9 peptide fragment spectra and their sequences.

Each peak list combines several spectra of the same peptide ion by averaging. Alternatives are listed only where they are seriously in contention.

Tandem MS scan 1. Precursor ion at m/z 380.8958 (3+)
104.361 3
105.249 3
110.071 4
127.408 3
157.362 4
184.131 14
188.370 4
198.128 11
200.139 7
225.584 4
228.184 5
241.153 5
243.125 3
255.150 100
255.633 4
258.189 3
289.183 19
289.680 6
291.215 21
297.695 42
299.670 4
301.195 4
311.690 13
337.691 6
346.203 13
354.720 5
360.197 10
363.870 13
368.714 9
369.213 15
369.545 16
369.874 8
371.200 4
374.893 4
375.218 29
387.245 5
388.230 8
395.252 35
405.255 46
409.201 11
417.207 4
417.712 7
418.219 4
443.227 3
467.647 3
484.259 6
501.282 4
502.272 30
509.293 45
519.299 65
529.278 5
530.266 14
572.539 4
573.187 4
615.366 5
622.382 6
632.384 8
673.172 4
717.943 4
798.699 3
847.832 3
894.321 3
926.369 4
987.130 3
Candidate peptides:
  [iTRAQ4plex]-LHNLNNK[iTRAQ4plex]: very strong
Labelled peaks:
104.361 3 none
105.249 3 none
110.071 4 immonium H
127.408 3 none
157.362 4 none
184.131 14 none
188.370 4 none
198.128 11 b2 2+
200.139 7 none
225.584 4 none
228.184 5 none
241.153 5 none
243.125 3 none
255.150 100 b3 2+
255.633 4 none
258.189 3 b1
289.183 19 none
289.680 6 none
291.215 21 y1
297.695 42 none
299.670 4 none
301.195 4 none
311.690 13 b4 2+
337.691 6 none
346.203 13 none
354.720 5 none
360.197 10 b5-NH3 2+
363.870 13 none
368.714 9 b5 2+
369.213 15 none
369.545 16 none
369.874 8 none
371.200 4 none
374.893 4 precursor-H2O 3+
375.218 29 precursor-NH3 3+
387.245 5 y2-H2O
388.230 8 y2-NH3
395.252 35 b2
405.255 46 y2
409.201 11 none
417.207 4 none
417.712 7 none
418.219 4 none
443.227 3 none
467.647 3 none
484.259 6 none
501.282 4 y3-H2O
502.272 30 y3-NH3
509.293 45 b3
519.299 65 y3
529.278 5 none
530.266 14 none
572.539 4 none
573.187 4 none
615.366 5 y4-NH3
622.382 6 b4
632.384 8 y4
673.172 4 none
717.943 4 none
798.699 3 none
847.832 3 none
894.321 3 none
926.369 4 none
987.130 3 none

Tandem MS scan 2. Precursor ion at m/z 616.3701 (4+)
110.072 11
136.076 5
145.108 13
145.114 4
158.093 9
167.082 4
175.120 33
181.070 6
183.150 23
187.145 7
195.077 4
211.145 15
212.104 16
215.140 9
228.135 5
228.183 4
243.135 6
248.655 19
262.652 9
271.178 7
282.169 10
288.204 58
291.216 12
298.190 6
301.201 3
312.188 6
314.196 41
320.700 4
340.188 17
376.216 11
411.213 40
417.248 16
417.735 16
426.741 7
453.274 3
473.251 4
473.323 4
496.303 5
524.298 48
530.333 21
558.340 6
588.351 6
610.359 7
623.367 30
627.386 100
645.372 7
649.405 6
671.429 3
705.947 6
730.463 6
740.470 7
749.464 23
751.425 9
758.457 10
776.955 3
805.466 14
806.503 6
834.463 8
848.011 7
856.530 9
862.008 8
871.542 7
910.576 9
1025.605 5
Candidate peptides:
  [iTRAQ4plex]-HEIVQTLSLK[iTRAQ4plex]DGLIPLEIR: very strong
Labelled peaks:
110.072 11 immonium H
136.076 5 none
145.108 13 intact tag
145.114 4 none
158.093 9 y1-NH3
167.082 4 none
175.120 33 y1
181.070 6 none
183.150 23 int(IP-CO)
187.145 7 int(TL-CO)
195.077 4 none
211.145 15 int(IP)
212.104 16 none
215.140 9 int(TL)
228.135 5 int(VQ)
228.183 4 none
243.135 6 int(EI)
248.655 19 none
262.652 9 b3 2+
271.178 7 y2-NH3
282.169 10 b1
288.204 58 y2
291.216 12 none
298.190 6 none
301.201 3 none
312.188 6 b4 2+
314.196 41 y5 2+
320.700 4 none
340.188 17 int(PLE)
376.216 11 b5 2+
411.213 40 b2
417.248 16 y3
417.735 16 b6-H2O 2+
426.741 7 b6 2+
453.274 3 int(IPLE)
473.251 4 none
473.323 4 int(SLK[iTRAQ4plex])
496.303 5 a3
524.298 48 b3
530.333 21 y4
558.340 6 int(LK[iTRAQ4plex]DG)
588.351 6 int(SLK[iTRAQ4plex]D)
610.359 7 y5-NH3
623.367 30 b4
627.386 100 y5
645.372 7 none
649.405 6 y10 2+
671.429 3 none
705.947 6 y11 2+
730.463 6 none
740.470 7 y6
749.464 23 y12 2+
751.425 9 b5
758.457 10 none
776.955 3 b11 2+
805.466 14 b12 2+
806.503 6 none
834.463 8 b6-H2O
848.011 7 y14-NH3 2+
856.530 9 y14 2+
862.008 8 b13 2+
871.542 7 none
910.576 9 y8
1025.605 5 y9

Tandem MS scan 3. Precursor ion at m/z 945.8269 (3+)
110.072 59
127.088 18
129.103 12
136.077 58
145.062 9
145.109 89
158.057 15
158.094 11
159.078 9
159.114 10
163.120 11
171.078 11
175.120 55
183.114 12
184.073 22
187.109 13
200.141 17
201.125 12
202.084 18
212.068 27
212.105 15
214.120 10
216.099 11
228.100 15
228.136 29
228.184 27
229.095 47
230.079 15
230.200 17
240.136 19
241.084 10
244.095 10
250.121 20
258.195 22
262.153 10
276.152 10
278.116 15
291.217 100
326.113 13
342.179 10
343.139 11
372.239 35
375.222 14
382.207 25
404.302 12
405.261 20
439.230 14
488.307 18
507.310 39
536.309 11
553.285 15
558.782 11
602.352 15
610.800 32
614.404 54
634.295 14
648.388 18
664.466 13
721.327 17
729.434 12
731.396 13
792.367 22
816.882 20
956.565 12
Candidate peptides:
  [iTRAQ4plex]-INYINNNNMEENK[iTRAQ4plex]NIDNVIIR: strong
Labelled peaks:
110.072 59 none
127.088 18 none
129.103 12 none
136.077 58 immonium Y
145.062 9 none
145.109 89 intact tag
158.057 15 none
158.094 11 y1-NH3
159.078 9 none
159.114 10 none
163.120 11 none
171.078 11 none
175.120 55 y1
183.114 12 none
184.073 22 none
187.109 13 none
200.141 17 none
201.125 12 none
202.084 18 none
212.068 27 none
212.105 15 none
214.120 10 none
216.099 11 none
228.100 15 none
228.136 29 none
228.184 27 none
229.095 47 none
230.079 15 none
230.200 17 a1
240.136 19 none
241.084 10 none
244.095 10 none
250.121 20 none
258.195 22 b1
262.153 10 none
276.152 10 none
278.116 15 none
291.217 100 none
326.113 13 none
342.179 10 int(INN)
343.139 11 int(NNN)
372.239 35 b2
375.222 14 none
382.207 25 none
404.302 12 none
405.261 20 none
439.230 14 none
488.307 18 none
507.310 39 a3
536.309 11 none
553.285 15 none
558.782 11 none
602.352 15 none
610.800 32 none
614.404 54 y5
634.295 14 none
648.388 18 b4
664.466 13 none
721.327 17 none
729.434 12 y6
731.396 13 none
792.367 22 none
816.882 20 none
956.565 12 y8

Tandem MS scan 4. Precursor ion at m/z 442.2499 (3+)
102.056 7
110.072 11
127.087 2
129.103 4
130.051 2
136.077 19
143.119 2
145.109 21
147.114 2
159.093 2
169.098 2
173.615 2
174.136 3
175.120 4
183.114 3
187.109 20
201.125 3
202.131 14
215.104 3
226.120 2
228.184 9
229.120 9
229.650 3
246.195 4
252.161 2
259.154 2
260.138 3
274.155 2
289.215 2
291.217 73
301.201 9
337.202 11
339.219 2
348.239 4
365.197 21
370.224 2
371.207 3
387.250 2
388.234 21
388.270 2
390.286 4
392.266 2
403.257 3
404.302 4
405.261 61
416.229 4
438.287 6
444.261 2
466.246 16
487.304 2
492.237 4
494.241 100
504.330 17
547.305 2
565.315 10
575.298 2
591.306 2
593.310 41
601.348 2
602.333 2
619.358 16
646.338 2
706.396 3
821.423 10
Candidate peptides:
  [iTRAQ4plex]-GYEVLDVNK[iTRAQ4plex]: very strong
Labelled peaks:
102.056 7 immonium E
110.072 11 none
127.087 2 none
129.103 4 none
130.051 2 none
136.077 19 immonium Y
143.119 2 none
145.109 21 intact tag
147.114 2 none
159.093 2 none
169.098 2 none
173.615 2 none
174.136 3 a1
175.120 4 none
183.114 3 none
187.109 20 int(DV-CO)
201.125 3 int(EV-CO)
202.131 14 b1
215.104 3 int(DV)
226.120 2 none
228.184 9 none
229.120 9 int(EV)
229.650 3 none
246.195 4 none
252.161 2 none
259.154 2 none
260.138 3 none
274.155 2 none
289.215 2 none
291.217 73 y1
301.201 9 none
337.202 11 a2
339.219 2 none
348.239 4 none
365.197 21 b2
370.224 2 none
371.207 3 none
387.250 2 y2-H2O
388.234 21 y2-NH3
388.270 2 none
390.286 4 none
392.266 2 none
403.257 3 none
404.302 4 none
405.261 61 y2
416.229 4 none
438.287 6 none
444.261 2 none
466.246 16 a3
487.304 2 y3-NH3
492.237 4 none
494.241 100 b3
504.330 17 y3
547.305 2 none
565.315 10 a4
575.298 2 b4-H2O
591.306 2 none
593.310 41 b4
601.348 2 y4-H2O
602.333 2 y4-NH3
619.358 16 y4
646.338 2 none
706.396 3 b5
821.423 10 b6

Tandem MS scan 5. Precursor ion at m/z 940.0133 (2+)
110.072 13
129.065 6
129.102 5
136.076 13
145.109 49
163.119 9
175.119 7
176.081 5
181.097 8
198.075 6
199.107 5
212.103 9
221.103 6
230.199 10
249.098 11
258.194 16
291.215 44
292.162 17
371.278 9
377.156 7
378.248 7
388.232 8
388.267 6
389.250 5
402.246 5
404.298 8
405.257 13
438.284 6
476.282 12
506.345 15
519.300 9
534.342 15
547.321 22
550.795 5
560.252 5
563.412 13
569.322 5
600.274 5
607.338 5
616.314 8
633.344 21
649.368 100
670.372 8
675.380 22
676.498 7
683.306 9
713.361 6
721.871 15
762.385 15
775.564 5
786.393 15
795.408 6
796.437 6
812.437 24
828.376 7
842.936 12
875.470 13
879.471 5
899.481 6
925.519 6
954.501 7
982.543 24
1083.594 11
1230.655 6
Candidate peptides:
  [iTRAQ4plex]-IIYDFTGLHQASTIR: very strong
Labelled peaks:
110.072 13 immonium H
129.065 6 none
129.102 5 none
136.076 13 immonium Y
145.109 49 intact tag
163.119 9 none
175.119 7 y1
176.081 5 none
181.097 8 none
198.075 6 none
199.107 5 none
212.103 9 none
221.103 6 none
230.199 10 a1
249.098 11 none
258.194 16 b1
291.215 44 none
292.162 17 none
371.278 9 b2
377.156 7 none
378.248 7 none
388.232 8 none
388.267 6 none
389.250 5 y3
402.246 5 none
404.298 8 none
405.257 13 none
438.284 6 none
476.282 12 y4
506.345 15 a3
519.300 9 none
534.342 15 b3
547.321 22 y5
550.795 5 none
560.252 5 none
563.412 13 none
569.322 5 none
600.274 5 none
607.338 5 none
616.314 8 none
633.344 21 none
649.368 100 b4
670.372 8 none
675.380 22 y6
676.498 7 none
683.306 9 none
713.361 6 none
721.871 15 none
762.385 15 none
775.564 5 none
786.393 15 none
795.408 6 y7-NH3
796.437 6 b5
812.437 24 y7
828.376 7 none
842.936 12 none
875.470 13 none
879.471 5 b6-H2O
899.481 6 none
925.519 6 y8
954.501 7 b7
982.543 24 y9
1083.594 11 y10
1230.655 6 y11

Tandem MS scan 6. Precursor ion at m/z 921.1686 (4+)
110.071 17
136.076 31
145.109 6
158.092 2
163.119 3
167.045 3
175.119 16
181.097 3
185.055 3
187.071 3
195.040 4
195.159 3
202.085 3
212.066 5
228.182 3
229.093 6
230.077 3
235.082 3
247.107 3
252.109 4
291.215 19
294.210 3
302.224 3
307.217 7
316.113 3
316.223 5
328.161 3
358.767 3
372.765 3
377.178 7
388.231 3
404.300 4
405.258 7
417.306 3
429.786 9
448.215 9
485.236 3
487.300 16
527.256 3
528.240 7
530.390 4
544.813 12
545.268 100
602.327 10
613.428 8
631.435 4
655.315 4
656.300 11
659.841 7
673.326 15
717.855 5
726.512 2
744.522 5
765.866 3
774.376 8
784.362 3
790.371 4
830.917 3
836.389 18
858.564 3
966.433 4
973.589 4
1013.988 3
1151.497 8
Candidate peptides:
  [iTRAQ4plex]-K[iTRAQ4plex]LTINDDDDDNINHNNNNYGEEYQPASDR: very strong
Labelled peaks:
110.071 17 immonium H
136.076 31 immonium Y
145.109 6 intact tag
158.092 2 y1-NH3
163.119 3 none
167.045 3 none
175.119 16 y1
181.097 3 none
185.055 3 none
187.071 3 int(GE)
195.040 4 none
195.159 3 none
202.085 3 int(ND-CO)
212.066 5 none
228.182 3 none
229.093 6 int(NN)
230.077 3 int(ND)
235.082 3 none
247.107 3 none
252.109 4 int(NH)
291.215 19 none
294.210 3 none
302.224 3 none
307.217 7 b3-H2O 2+
316.113 3 int(GEE)
316.223 5 b3 2+
328.161 3 y6-H2O 2+
358.767 3 none
372.765 3 b4 2+
377.178 7 y3
388.231 3 none
404.300 4 none
405.258 7 none
417.306 3 b1
429.786 9 b5 2+
448.215 9 y4
485.236 3 none
487.300 16 b6 2+
527.256 3 y5-H2O
528.240 7 y5-NH3
530.390 4 b2
544.813 12 b7 2+
545.268 100 y5
602.327 10 b8 2+
613.428 8 b3-H2O
631.435 4 b3
655.315 4 y6-H2O
656.300 11 y6-NH3
659.841 7 b9 2+
673.326 15 y6
717.855 5 none
726.512 2 b4-H2O
744.522 5 b4
765.866 3 b11-NH3 2+
774.376 8 b11 2+
784.362 3 none
790.371 4 none
830.917 3 b12 2+
836.389 18 y7
858.564 3 b5
966.433 4 none
973.589 4 b6
1013.988 3 none
1151.497 8 y10

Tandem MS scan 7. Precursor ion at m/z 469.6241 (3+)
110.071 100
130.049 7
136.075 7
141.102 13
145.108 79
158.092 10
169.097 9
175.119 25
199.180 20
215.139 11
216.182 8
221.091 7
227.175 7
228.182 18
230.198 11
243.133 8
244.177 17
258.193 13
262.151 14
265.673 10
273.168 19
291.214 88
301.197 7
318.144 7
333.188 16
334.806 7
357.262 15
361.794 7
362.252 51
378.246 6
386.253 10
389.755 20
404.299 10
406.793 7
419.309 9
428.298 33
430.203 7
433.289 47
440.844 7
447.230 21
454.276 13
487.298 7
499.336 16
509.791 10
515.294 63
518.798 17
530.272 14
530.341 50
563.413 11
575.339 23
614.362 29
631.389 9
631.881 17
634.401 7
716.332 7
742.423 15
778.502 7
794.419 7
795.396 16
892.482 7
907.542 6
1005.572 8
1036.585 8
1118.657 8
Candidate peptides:
  [iTRAQ4plex]-LLEETNK[iTRAQ4plex]K[iTRAQ4plex]: very strong
Labelled peaks:
110.071 100 none
130.049 7 none
136.075 7 none
141.102 13 none
145.108 79 intact tag
158.092 10 none
169.097 9 none
175.119 25 none
199.180 20 none
215.139 11 none
216.182 8 none
221.091 7 none
227.175 7 none
228.182 18 none
230.198 11 a1
243.133 8 none
244.177 17 none
258.193 13 b1
262.151 14 none
265.673 10 none
273.168 19 none
291.214 88 y1
301.197 7 none
318.144 7 none
333.188 16 none
334.806 7 none
357.262 15 none
361.794 7 none
362.252 51 none
378.246 6 none
386.253 10 none
389.755 20 y4 2+
404.299 10 none
406.793 7 none
419.309 9 none
428.298 33 none
430.203 7 none
433.289 47 none
440.844 7 none
447.230 21 none
454.276 13 y5 2+
487.298 7 none
499.336 16 none
509.791 10 y6-H2O 2+
515.294 63 none
518.798 17 y6 2+
530.272 14 none
530.341 50 none
563.413 11 y2
575.339 23 y7 2+
614.362 29 none
631.389 9 none
631.881 17 none
634.401 7 none
716.332 7 none
742.423 15 none
778.502 7 y4
794.419 7 none
795.396 16 none
892.482 7 none
907.542 6 y5
1005.572 8 none
1036.585 8 y6
1118.657 8 none

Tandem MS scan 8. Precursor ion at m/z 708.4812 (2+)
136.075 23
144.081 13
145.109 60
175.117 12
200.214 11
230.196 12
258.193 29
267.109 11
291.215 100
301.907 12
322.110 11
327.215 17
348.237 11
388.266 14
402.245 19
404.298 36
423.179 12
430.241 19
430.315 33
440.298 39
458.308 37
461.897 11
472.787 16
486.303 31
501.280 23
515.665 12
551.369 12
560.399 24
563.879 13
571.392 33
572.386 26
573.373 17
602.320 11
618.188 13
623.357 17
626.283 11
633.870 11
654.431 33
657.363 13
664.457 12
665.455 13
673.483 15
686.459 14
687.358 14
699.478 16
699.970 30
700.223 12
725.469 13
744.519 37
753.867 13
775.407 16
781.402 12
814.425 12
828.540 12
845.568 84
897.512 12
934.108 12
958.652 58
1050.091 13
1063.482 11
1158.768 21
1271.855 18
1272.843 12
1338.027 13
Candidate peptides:
  [iTRAQ4plex]-ISILTAILRK[iTRAQ4plex]: very strong
Labelled peaks:
136.075 23 none
144.081 13 none
145.109 60 intact tag
175.117 12 none
200.214 11 none
230.196 12 a1
258.193 29 b1
267.109 11 none
291.215 100 y1
301.907 12 none
322.110 11 none
327.215 17 b2-H2O
348.237 11 none
388.266 14 none
402.245 19 none
404.298 36 none
423.179 12 none
430.241 19 none
430.315 33 a3
440.298 39 b3-H2O
458.308 37 b3
461.897 11 none
472.787 16 none
486.303 31 none
501.280 23 none
515.665 12 none
551.369 12 none
560.399 24 y3
563.879 13 none
571.392 33 b4
572.386 26 none
573.373 17 none
602.320 11 none
618.188 13 none
623.357 17 none
626.283 11 none
633.870 11 none
654.431 33 b5-H2O
657.363 13 none
664.457 12 none
665.455 13 none
673.483 15 y4
686.459 14 none
687.358 14 none
699.478 16 precursor-H2O 2+
699.970 30 precursor-NH3 2+
700.223 12 none
725.469 13 b6-H2O
744.519 37 y5
753.867 13 none
775.407 16 none
781.402 12 none
814.425 12 none
828.540 12 y6-NH3
845.568 84 y6
897.512 12 none
934.108 12 none
958.652 58 y7
1050.091 13 none
1063.482 11 none
1158.768 21 y9
1271.855 18 none
1272.843 12 none
1338.027 13 none

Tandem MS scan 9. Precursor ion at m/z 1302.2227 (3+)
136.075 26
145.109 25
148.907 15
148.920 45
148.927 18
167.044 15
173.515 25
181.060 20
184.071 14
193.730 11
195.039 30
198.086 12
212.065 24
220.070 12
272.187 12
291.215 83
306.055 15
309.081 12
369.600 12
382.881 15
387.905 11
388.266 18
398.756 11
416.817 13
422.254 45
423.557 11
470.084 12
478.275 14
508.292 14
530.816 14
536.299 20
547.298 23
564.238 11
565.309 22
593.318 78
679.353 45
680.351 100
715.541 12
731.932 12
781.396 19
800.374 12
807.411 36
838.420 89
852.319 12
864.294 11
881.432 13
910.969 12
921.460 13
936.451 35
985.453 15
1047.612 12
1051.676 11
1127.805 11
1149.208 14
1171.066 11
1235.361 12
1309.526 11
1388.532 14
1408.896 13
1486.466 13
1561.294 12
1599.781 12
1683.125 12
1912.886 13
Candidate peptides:
  [iTRAQ4plex]-LYGSNQEDETSTNNNM[Oxidation]NNNYVNNEM[Oxidation]GTSGNMK[iTRAQ4plex]: strong
Labelled peaks:
136.075 26 immonium Y
145.109 25 intact tag
148.907 15 none
148.920 45 none
148.927 18 none
167.044 15 none
173.515 25 none
181.060 20 none
184.071 14 none
193.730 11 none
195.039 30 none
198.086 12 none
212.065 24 none
220.070 12 none
272.187 12 none
291.215 83 y1
306.055 15 none
309.081 12 none
369.600 12 none
382.881 15 none
387.905 11 none
388.266 18 none
398.756 11 none
416.817 13 none
422.254 45 y2
423.557 11 none
470.084 12 none
478.275 14 b3
508.292 14 none
530.816 14 none
536.299 20 y3
547.298 23 b4-H2O
564.238 11 none
565.309 22 b4
593.318 78 y4
679.353 45 b5
680.351 100 y5
715.541 12 none
731.932 12 none
781.396 19 y6
800.374 12 none
807.411 36 b6
838.420 89 y7
852.319 12 none
864.294 11 none
881.432 13 none
910.969 12 none
921.460 13 y8-CH4SO
936.451 35 b7
985.453 15 y8
1047.612 12 none
1051.676 11 none
1127.805 11 none
1149.208 14 none
1171.066 11 none
1235.361 12 none
1309.526 11 none
1388.532 14 none
1408.896 13 none
1486.466 13 none
1561.294 12 none
1599.781 12 none
1683.125 12 none
1912.886 13 none

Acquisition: The sample analysed here came from Plasmodium falciparum. The peptide ions were fragmented by HCD.